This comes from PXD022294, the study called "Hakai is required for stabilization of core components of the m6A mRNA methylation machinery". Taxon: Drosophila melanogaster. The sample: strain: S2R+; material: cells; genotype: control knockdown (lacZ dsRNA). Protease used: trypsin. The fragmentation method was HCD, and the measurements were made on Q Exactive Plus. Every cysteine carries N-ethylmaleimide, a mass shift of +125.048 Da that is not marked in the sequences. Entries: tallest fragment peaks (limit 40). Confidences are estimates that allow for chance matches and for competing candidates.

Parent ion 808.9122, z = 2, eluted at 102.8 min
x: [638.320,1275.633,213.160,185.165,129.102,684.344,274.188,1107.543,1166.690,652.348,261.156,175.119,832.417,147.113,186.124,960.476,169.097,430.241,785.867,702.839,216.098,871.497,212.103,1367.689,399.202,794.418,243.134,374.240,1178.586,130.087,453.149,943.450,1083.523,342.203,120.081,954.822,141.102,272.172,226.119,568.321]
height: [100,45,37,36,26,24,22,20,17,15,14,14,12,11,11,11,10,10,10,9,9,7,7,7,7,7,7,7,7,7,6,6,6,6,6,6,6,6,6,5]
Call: VLEPAFQNSQEINK [fairly high, 90%]
Molecular formula: C71H113N19O24; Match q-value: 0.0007; Organism: Drosophila melanogaster; Observed mass: 1615.810 Da
Ion assignments: 120.081 (immonium F), 129.102 (y1-H2O), 130.087 (y1-NH3), 141.102 (internal-PA-CO), 147.113 (y1), 169.097 (internal-PA), 185.165 (a2), 213.160 (b2), 216.098 (internal-SQ), 243.134 (internal-LE), 261.156 (y2), 342.203 (b3), 374.240 (y3), 638.320 (y11²⁺), 702.839 (y12²⁺), 832.417 (y7), 943.450 (y8-NH3), 960.476 (y8), 1107.543 (y9), 1178.586 (y10), 1275.633 (y11)